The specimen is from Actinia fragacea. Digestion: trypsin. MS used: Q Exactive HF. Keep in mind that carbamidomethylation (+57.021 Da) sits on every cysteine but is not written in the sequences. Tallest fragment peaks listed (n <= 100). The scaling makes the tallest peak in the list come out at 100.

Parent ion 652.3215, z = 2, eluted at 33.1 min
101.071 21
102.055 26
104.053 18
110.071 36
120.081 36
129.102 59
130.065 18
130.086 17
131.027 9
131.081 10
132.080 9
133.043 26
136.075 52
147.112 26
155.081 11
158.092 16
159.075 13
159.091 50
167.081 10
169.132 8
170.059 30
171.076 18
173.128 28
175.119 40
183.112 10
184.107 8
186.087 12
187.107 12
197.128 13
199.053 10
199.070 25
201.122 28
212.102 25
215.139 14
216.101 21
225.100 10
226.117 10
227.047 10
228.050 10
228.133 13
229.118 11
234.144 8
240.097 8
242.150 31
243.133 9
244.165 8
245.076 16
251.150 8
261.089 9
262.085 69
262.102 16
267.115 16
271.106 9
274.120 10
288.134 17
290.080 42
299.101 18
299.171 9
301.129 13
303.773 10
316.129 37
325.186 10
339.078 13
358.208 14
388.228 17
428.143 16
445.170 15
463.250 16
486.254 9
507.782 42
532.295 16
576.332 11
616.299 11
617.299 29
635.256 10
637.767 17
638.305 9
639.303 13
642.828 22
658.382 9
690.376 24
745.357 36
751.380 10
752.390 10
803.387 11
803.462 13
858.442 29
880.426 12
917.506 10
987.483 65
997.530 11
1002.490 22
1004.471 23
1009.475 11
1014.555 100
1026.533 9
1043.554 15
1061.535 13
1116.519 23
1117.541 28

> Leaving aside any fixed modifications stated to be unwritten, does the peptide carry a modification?
No, there is none to report.

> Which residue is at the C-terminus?
Lysine, symbol K.

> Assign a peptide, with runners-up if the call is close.
CEPNLNLASASK
Confidence: 0.99
Other candidates: none close

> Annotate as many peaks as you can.
imm(E) = 102.055; y1-H2O = 129.102; y1-NH3 = 130.086; a1 = 133.043; y1 = 147.112; y2 = 234.144; a2 = 262.085; b2 = 290.080; int. NLA = 299.171; int. PNL = 325.186; y5 = 463.250; y10²⁺ = 507.782; y6 = 576.332; y7 = 690.376; y8 = 803.462; y9 = 917.506; y10-NH3 = 997.530; y10 = 1014.555
Probable second peptide in the scan: WEELQNDVNR, charge 2, m/z 651.81; its peaks: y1 = 175.119; b2 = 316.129; y3 = 388.228; b3 = 445.170; y5 = 617.299; y6 = 745.357; y7 = 858.442; y8 = 987.483; y9 = 1116.519